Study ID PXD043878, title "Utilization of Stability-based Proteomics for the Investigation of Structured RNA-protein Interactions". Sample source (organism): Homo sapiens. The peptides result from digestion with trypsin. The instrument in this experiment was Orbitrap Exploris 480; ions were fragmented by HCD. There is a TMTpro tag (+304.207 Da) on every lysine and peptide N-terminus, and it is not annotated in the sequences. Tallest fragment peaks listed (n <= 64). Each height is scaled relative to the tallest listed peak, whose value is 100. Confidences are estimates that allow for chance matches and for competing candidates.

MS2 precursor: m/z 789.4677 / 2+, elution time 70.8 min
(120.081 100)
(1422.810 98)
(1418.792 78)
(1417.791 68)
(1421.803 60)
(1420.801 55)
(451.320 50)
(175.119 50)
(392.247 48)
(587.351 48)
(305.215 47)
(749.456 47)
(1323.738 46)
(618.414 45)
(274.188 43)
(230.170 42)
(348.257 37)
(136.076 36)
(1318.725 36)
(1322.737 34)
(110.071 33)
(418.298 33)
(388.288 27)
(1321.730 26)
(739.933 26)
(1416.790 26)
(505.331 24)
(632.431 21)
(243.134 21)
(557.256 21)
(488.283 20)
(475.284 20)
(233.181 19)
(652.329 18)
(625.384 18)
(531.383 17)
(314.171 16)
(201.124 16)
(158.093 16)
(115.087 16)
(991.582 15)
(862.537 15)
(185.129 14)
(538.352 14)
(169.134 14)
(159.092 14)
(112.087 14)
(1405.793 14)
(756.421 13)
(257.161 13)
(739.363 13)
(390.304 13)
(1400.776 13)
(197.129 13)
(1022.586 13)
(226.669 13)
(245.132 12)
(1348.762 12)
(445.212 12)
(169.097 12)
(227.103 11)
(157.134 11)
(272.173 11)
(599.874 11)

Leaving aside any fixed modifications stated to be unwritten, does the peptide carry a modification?
No reportable modification.

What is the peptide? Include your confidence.
* SIIMLEALERV - 0.99

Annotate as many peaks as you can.
274.188	y2
587.351	y5
392.247	b1
505.331	b2
618.414	b3
749.456	b4
862.537	b5
991.582	b6
257.161	y2-NH3
112.087	immonium R-NH3
305.215	cleaved tag

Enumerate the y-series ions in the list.
y2 and y5.

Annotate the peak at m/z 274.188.
The signal at m/z 274.188 is annotated y2: the last 2 residues (RV), charge 1+.